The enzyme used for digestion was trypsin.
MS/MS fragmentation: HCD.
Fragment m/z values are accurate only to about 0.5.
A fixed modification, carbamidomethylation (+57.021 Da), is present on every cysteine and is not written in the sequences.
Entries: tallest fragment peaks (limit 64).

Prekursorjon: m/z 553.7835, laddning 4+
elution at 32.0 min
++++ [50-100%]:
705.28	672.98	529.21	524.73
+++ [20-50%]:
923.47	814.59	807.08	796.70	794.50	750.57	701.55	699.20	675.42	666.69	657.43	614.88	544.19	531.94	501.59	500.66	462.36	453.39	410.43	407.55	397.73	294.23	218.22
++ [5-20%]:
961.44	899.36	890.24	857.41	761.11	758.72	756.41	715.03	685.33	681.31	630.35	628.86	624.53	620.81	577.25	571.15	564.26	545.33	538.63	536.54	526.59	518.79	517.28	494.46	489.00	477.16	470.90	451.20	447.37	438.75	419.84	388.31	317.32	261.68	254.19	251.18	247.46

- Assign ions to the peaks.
  218.22 y(2)
254.19 b(3)
317.32 y(3)
388.31 y(4) or b(11)+++
526.59 y(11)++
672.98 y(20)+++
681.31 y(14)++
705.28 y(21)+++
761.11 y(15)++
796.70 y(16)++

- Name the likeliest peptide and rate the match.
  1) VPGVMHACGHDGHTAALLAVAK [0.99]